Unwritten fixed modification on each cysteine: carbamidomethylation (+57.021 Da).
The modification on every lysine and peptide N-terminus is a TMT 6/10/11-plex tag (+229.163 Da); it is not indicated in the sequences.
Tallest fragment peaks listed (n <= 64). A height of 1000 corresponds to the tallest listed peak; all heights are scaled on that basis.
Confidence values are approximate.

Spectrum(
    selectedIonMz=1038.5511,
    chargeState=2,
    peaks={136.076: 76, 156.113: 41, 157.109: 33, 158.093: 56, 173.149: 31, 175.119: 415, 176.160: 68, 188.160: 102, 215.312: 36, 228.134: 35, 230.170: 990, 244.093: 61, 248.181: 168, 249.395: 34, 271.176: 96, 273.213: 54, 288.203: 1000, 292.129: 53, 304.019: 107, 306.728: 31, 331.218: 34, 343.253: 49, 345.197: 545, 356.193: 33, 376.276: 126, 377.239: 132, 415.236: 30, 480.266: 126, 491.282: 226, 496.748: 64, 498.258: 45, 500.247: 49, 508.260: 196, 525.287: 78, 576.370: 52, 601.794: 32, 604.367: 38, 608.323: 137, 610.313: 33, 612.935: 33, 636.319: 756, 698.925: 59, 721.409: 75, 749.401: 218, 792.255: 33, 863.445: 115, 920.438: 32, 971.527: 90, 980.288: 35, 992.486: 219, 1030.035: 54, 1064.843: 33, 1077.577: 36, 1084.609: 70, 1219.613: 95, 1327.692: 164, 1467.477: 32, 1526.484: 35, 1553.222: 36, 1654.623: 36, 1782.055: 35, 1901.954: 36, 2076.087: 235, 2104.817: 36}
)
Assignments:
- 175.119: y1 +R
- 288.203: y2 +L
- 971.527: y8
- 1084.609: y9 +L
- 1327.692: y11 +NE
- 345.197: b1 +D
- 508.260: b2 +Y
- 636.319: b3 +Q
- 749.401: b4 +I
- 863.445: b5 +N
- 992.486: b6 +E
- 1219.613: b8 +LN
- 157.109: y1-H2O
- 158.093: y1-NH3
- 271.176: y2-NH3
- 500.247: y4-NH3
- 480.266: a2
- 608.323: a3
- 721.409: a4
- 1030.035: parent-NH3^2
- 2076.087: parent
- 228.134: internal IN
- 244.093: internal NE
- 292.129: internal YQ
- 356.193: internal QIN
- 136.076: Imm-Y
- 230.170: tag ion
First choice: DYQINELNIQVNDLR 0.99
Molecular formula: C87[13C]4H147N24[15N]O30; Precursor mass error: +1.3 ppm; Bond coverage: 10 of 14; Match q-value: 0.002; Precursor neutral mass: 2075.088 Da; Order taken from the database: I9-D13

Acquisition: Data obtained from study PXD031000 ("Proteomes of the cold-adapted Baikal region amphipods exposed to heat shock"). The sample: organism: Eulimnogammarus cyaneus; material: whole body; mixed conditions: heat shock (24.6 °C, 24 h), control 6 °C before and after exposition, pooled reference. The protease used was trypsin. Run on Q Exactive. Processing: isotope clusters collapsed and converted to charge 1; other peaks left as measured.